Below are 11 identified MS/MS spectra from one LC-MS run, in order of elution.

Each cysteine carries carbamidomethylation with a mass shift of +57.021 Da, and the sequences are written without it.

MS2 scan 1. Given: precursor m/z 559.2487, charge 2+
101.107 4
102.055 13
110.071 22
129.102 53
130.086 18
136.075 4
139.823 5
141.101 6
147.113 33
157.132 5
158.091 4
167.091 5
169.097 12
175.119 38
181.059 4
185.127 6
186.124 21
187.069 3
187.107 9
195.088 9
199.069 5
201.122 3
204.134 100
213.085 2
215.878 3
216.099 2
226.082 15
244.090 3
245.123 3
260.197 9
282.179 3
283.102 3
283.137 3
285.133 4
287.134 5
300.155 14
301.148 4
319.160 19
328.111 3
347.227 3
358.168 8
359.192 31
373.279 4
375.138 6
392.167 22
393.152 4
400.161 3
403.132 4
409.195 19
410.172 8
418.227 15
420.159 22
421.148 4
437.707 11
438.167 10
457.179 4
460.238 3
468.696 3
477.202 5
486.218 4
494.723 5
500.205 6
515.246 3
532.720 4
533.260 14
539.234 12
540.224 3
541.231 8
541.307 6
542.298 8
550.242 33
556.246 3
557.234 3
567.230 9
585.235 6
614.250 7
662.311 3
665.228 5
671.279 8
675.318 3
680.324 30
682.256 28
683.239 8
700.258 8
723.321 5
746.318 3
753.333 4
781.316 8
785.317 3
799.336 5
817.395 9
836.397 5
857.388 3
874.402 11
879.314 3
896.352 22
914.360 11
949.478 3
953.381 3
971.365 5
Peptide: ENGHFDVDGK, 99%
Mods: none
Theoretical neutral mass: 1116.4836 Da
Explained intensity: 65%
Observed mass: 1116.483 Da
Order not shown by the fragments: none
Marked peaks:
y1 147.113
y2 204.134
y3 319.160
y4 418.227
y5 533.260
y6 680.324
y7 817.395
y7++ 409.195
y8 874.402
y8++ 437.707
y9++ 494.723
b2 244.090
b4 438.167
b5 585.235
b6 700.258
b7 799.336
b8 914.360
y1-H2O 129.102
y1-NH3 130.086
y2-H2O 186.124
y2-NH3 187.107
y3-H2O 301.148
y5-H2O 515.246
y6-H2O 662.311
y8-NH3 857.388
y9-NH3++ 486.218
b2-H2O 226.082
b3-H2O 283.102
b4-H2O 420.159
b4-NH3 421.148
b5-H2O 567.230
b6-H2O 682.256
b6-NH3 683.239
b7-H2O 781.316
b8-H2O 896.352
b9-H2O 953.381
a1 102.055
a2 216.099
precursor-H2O++ 550.242
internal GH-CO 167.091
internal GH 195.088
internal HF 285.133
internal HFD 400.161
internal GHFD 457.179
Imm-K 101.107
Imm-H 110.071

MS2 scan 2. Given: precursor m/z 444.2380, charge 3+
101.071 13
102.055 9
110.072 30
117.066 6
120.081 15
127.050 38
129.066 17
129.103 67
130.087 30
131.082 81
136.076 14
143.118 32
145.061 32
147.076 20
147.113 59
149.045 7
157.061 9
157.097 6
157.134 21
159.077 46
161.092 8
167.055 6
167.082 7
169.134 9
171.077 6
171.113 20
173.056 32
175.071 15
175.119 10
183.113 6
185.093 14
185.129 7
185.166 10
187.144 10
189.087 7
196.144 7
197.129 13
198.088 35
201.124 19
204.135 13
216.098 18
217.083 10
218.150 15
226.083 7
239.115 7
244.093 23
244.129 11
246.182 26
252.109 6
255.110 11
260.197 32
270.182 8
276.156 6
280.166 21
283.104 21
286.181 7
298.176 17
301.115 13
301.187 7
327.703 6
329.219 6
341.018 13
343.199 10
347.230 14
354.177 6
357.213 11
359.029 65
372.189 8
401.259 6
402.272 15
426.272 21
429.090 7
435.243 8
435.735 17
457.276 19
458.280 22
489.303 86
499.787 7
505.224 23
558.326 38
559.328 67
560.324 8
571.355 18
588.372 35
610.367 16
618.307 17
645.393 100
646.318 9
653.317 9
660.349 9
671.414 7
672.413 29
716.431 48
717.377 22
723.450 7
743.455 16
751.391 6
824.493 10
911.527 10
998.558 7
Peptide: SASSSSTINHVLK, 99%
Mods: none
Theoretical neutral mass: 1329.6888 Da
Explained intensity: 21%
Observed mass: 1329.692 Da
Order not shown by the fragments: S1-A2, N9-V11
Marked peaks:
y1 147.113
y2 260.197
y5 610.367
y6 723.450
y7 824.493
y8 911.527
y9 998.558
y9++ 499.787
b2 159.077
y1-H2O 129.103
y1-NH3 130.087
a2 131.082
Imm-H 110.072
Looks chimeric with: GDAGVSGVVK (2+), giving b2 173.056, b3 244.093, y2 246.182, b4 301.115, y4 402.272, y5 489.303, y6 588.372, y7 645.393, y8 716.431

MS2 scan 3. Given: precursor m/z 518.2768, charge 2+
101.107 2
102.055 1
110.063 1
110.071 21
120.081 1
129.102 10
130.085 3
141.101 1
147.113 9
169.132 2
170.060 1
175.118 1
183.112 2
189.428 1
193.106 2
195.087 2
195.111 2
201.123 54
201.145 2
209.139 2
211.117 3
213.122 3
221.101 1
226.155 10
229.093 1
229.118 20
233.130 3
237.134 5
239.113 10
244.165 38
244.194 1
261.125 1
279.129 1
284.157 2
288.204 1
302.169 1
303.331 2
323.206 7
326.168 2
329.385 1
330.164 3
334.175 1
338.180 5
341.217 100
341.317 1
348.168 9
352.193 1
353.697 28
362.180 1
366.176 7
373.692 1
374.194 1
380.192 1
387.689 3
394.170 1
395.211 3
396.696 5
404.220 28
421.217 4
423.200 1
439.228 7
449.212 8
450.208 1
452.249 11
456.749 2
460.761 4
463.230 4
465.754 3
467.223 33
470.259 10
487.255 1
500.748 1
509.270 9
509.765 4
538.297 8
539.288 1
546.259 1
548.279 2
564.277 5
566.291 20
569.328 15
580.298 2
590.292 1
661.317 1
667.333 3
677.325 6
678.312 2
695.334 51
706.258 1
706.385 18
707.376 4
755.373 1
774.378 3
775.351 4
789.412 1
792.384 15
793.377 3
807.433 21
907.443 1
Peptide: DLTHVEPPK, 99%
Mods: none
Theoretical neutral mass: 1034.5397 Da
Explained intensity: 88%
Observed mass: 1034.539 Da
Order not shown by the fragments: none
Marked peaks:
y1 147.113
y2 244.165
y3 341.217
y4 470.259
y5 569.328
y6 706.385
y6++ 353.697
y7 807.433
y7++ 404.220
y8++ 460.761
b2 229.118
b3 330.164
b4 467.223
b5 566.291
b6 695.334
b6++ 348.168
b7 792.384
b7++ 396.696
y1-H2O 129.102
y1-NH3 130.085
y2-H2O 226.155
y3-H2O 323.206
y4-H2O 452.249
y7-H2O++ 395.211
b4-H2O 449.212
b5-H2O 548.279
b6-H2O 677.325
b7-H2O 774.378
b7-H2O++ 387.689
a2 201.123
a3 302.169
a4 439.228
a5 538.297
precursor-H2O++ 509.270
precursor-NH3++ 509.765
internal PP 195.111
internal HV-CO 209.139
internal TH-CO 211.117
internal TH-H2O 221.101
internal HV 237.134
internal TH 239.113
internal VEP 326.168
internal THV 338.180
internal HVE 366.176
internal HVEP 463.230
Imm-K 101.107
Imm-E 102.055
Imm-H 110.071

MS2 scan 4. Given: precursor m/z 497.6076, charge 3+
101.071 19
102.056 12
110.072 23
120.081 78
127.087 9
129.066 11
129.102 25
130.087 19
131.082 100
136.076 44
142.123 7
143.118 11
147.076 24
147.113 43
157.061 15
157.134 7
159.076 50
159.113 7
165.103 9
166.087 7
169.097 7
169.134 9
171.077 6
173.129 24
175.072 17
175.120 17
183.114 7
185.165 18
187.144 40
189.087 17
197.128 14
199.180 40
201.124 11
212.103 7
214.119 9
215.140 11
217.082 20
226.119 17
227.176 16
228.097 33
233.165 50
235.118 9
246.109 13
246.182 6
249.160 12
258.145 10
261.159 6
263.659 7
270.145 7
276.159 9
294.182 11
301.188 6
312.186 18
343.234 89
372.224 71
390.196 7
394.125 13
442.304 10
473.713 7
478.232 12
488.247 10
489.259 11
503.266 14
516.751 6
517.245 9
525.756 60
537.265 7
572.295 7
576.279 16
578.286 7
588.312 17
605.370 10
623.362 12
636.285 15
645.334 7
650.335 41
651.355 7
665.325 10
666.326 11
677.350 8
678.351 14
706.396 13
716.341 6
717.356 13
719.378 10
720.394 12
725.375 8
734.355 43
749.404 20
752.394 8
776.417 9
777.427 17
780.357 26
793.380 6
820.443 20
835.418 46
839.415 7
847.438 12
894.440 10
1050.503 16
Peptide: IILTPNNHGELNR, 90%
Mods: none
Theoretical neutral mass: 1489.8001 Da
Explained intensity: 16%
Observed mass: 1489.801 Da
Order not shown by the fragments: P5-N6, G9-N12
Marked peaks:
y1 175.120
y5 588.312
y6 725.375
y7 839.415
y9 1050.503
y9++ 525.756
y10++ 576.279
b2 227.176
y9-H2O++ 516.751
y9-NH3++ 517.245
b12-NH3++ 650.335
a2 199.180
Imm-E 102.056
Imm-H 110.072

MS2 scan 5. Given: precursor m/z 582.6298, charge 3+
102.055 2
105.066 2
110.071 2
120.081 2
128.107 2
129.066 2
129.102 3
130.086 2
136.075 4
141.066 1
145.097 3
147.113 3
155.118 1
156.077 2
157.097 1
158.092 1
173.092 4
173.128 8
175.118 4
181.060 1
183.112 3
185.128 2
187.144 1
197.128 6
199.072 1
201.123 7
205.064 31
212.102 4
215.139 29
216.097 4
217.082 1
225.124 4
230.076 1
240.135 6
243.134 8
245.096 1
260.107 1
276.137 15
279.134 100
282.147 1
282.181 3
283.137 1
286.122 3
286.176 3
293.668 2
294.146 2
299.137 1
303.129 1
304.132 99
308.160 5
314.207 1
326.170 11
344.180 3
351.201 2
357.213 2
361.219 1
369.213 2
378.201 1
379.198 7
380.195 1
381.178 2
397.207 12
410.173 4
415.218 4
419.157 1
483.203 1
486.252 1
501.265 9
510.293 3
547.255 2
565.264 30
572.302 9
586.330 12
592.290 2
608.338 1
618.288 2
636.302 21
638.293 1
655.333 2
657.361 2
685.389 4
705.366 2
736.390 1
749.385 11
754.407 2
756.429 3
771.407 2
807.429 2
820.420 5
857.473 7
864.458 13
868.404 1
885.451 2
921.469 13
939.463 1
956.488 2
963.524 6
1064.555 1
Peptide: SQSLTSSVANNAPQSVR, 90%
Mods: none
Theoretical neutral mass: 1744.8704 Da
Explained intensity: 6%
Observed mass: 1744.868 Da
Order not shown by the fragments: S1-Q2, L4-V8, P13-Q14, S15-V16
Marked peaks:
y1 175.118
y3 361.219
y5 586.330
y5++ 293.668
y6 657.361
y7 771.407
y8 885.451
y9 956.488
b2 216.097
b3 303.129
y1-NH3 158.092
y9-NH3 939.463
b2-NH3 199.072

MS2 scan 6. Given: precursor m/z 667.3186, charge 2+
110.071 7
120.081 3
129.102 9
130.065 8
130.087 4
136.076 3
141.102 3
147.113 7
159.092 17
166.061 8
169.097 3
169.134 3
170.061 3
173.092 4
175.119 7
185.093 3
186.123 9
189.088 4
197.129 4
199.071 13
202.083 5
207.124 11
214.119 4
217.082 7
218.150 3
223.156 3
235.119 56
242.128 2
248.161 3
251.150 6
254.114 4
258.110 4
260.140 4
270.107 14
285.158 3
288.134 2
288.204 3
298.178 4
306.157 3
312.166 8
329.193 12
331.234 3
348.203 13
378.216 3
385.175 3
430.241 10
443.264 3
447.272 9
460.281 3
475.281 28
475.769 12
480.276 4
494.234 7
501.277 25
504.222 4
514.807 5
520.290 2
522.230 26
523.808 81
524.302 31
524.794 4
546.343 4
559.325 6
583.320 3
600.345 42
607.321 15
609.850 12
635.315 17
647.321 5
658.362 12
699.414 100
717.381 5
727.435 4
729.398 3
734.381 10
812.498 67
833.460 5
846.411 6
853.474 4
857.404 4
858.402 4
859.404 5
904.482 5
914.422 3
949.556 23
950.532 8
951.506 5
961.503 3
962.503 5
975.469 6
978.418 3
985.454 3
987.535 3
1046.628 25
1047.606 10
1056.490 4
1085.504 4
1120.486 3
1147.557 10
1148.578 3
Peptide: WTAEEEQELAK, 90%
Mods: none
Theoretical neutral mass: 1332.6198 Da
Explained intensity: 8%
Observed mass: 1332.623 Da
Order not shown by the fragments: E6-Q7
Marked peaks:
y1 147.113
y2 218.150
y3 331.234
y4 460.281
y6 717.381
y7 846.411
y8 975.469
y10 1147.557
b2 288.134
y1-H2O 129.102
y1-NH3 130.087
a2 260.140
Imm-W 159.092

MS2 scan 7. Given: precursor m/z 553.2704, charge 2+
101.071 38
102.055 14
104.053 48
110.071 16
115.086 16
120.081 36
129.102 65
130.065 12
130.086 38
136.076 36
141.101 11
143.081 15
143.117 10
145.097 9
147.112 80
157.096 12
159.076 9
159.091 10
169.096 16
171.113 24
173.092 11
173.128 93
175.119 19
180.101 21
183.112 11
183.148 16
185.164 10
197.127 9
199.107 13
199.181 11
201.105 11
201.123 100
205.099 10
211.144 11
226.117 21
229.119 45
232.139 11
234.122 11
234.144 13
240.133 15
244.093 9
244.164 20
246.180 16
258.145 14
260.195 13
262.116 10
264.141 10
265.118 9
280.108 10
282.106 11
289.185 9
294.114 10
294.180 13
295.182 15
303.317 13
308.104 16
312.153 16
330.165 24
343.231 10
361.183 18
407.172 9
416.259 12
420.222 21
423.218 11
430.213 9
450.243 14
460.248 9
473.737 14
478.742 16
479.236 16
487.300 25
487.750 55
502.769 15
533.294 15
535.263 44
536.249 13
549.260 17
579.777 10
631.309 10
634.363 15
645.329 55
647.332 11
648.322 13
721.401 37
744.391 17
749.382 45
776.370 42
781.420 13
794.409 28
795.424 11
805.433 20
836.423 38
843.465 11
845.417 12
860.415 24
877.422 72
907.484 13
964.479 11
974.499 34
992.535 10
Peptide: DLTMGQVGER, 99%
Mods: none
Theoretical neutral mass: 1104.5234 Da
Explained intensity: 24%
Observed mass: 1104.526 Da
Order not shown by the fragments: D1-L2, G5-Q6, G8-E9
Marked peaks:
y1 175.119
y3 361.183
y4 460.248
y6 645.329
y7 776.370
y8 877.422
b2 229.119
b3 330.165
y8-H2O++ 430.213
b3-H2O 312.153
a2 201.123
Imm-Q 101.071
Imm-E 102.055
Imm-M 104.053

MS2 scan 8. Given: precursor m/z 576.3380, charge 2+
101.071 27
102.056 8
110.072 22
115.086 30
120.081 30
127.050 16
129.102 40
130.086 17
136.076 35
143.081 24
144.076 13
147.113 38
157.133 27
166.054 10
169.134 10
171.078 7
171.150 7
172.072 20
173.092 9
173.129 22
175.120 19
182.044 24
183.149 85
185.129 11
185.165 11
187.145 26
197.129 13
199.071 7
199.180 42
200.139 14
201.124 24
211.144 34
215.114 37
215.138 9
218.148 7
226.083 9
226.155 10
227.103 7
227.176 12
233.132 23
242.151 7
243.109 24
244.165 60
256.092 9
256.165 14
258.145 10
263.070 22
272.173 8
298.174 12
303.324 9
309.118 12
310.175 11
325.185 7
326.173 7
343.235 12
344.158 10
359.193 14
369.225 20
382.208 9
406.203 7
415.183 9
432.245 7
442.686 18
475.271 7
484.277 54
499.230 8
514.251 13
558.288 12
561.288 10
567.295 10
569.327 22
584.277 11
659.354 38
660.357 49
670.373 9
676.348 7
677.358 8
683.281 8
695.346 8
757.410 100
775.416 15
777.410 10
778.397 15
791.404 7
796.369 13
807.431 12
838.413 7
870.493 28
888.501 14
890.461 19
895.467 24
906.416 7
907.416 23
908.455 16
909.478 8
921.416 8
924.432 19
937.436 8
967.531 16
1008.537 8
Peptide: LAPISTPEVPK, 99%
Mods: none
Theoretical neutral mass: 1150.6598 Da
Explained intensity: 26%
Observed mass: 1150.661 Da
Order not shown by the fragments: L1-A2, P7-E8
Marked peaks:
y1 147.113
y2 244.165
y3 343.235
y5 569.327
y6 670.373
y7 757.410
y8 870.493
y9++ 484.277
b2 185.129
y1-H2O 129.102
y1-NH3 130.086
y2-H2O 226.155
y9-H2O++ 475.271
a2 157.133
internal PIS 298.174
internal PEV 326.173
internal STPE 415.183
Imm-E 102.056

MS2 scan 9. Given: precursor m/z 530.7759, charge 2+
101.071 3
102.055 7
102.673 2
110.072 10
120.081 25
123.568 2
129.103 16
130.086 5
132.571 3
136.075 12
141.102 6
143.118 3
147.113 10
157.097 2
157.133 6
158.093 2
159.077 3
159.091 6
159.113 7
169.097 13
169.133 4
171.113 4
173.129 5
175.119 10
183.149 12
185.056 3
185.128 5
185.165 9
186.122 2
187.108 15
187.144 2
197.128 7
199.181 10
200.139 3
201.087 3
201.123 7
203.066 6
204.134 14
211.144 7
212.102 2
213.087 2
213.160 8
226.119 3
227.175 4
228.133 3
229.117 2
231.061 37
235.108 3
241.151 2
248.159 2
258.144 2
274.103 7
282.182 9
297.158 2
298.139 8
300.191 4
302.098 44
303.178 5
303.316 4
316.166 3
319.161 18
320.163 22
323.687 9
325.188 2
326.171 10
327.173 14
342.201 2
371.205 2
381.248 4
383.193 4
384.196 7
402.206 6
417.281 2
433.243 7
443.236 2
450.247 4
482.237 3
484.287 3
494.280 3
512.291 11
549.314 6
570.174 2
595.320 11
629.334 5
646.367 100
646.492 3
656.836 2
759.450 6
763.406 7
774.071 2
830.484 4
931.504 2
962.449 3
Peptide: DDALPVFQR, 99%
Mods: none
Theoretical neutral mass: 1059.5349 Da
Explained intensity: 40%
Observed mass: 1059.537 Da
Order not shown by the fragments: none
Marked peaks:
y1 175.119
y2 303.178
y3 450.247
y4 549.314
y5 646.367
y5++ 323.687
y6 759.450
y7 830.484
b2 231.061
b3 302.098
y1-NH3 158.093
y5-NH3 629.334
a2 203.066
a3 274.103
internal ALP 282.182
internal ALPV 381.248
Imm-Q 101.071
Imm-F 120.081

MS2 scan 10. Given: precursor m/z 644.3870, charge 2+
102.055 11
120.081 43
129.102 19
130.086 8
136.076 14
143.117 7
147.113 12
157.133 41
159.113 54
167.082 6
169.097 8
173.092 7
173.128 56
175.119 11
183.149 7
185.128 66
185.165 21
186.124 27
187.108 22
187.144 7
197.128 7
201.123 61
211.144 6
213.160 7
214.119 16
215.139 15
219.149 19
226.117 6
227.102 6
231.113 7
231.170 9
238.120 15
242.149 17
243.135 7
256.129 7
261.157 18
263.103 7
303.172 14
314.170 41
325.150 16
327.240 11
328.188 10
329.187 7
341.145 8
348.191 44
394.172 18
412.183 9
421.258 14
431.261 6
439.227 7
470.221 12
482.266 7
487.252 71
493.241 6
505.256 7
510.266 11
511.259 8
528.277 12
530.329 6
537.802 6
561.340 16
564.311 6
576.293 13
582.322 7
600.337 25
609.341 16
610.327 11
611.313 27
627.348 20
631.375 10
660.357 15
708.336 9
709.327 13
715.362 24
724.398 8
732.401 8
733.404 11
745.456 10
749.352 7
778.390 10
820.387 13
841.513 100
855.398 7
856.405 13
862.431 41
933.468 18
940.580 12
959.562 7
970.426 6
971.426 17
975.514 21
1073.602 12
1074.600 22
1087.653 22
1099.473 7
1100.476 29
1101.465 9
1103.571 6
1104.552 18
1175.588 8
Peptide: TVFVPLTVGGGIK, 99%
Mods: none
Theoretical neutral mass: 1286.7598 Da
Explained intensity: 25%
Observed mass: 1286.759 Da
Order not shown by the fragments: T1-V2, P5-L6, G9-I12
Marked peaks:
y1 147.113
y5 431.261
y6 530.329
y7 631.375
y9 841.513
y9++ 421.258
y10 940.580
y11 1087.653
b2 201.123
b3 348.191
y1-H2O 129.102
y1-NH3 130.086
a2 173.128
internal VGG 214.119
Imm-F 120.081
Looks chimeric with: LAELFDLPENK (2+), giving b2 185.128, y2 261.157, b3 314.170, y4 487.252, y5 600.337, y6 715.362, y7 862.431, y8 975.514, y9 1104.552, y10 1175.588

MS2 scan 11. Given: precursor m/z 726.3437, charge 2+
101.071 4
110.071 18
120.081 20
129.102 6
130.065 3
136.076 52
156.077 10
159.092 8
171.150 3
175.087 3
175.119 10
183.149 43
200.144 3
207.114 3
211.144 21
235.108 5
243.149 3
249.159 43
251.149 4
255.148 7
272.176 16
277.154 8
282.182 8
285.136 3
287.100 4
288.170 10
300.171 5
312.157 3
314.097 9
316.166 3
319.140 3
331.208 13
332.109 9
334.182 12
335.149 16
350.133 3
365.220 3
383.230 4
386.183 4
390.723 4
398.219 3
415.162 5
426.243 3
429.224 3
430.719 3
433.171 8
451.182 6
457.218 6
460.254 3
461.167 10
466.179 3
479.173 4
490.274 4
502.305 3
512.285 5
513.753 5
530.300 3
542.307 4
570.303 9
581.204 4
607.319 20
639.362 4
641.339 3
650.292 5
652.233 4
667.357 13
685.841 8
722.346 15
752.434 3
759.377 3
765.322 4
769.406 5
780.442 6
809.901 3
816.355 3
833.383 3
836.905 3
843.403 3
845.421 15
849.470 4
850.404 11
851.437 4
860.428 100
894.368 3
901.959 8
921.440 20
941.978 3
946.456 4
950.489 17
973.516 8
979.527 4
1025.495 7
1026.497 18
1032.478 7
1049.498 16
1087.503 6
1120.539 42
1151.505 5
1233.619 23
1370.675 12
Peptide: EDSFIPLSLDCR, 99%
Mods: only the fixed ones
Theoretical neutral mass: 1450.6762 Da
Explained intensity: 22%
Observed mass: 1450.673 Da
Order not shown by the fragments: E1-S3, P6-L7, S8-D10
Marked peaks:
y1 175.119
y2 335.149
y5 650.292
y7 860.428
y7++ 430.719
y8 973.516
b3 332.109
b4 479.173
y7-NH3 843.403
b3-H2O 314.097
b4-H2O 461.167
a4 451.182
internal DSF 350.133
Imm-F 120.081

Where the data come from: Cleavage enzyme: trypsin. The fragments were produced by HCD.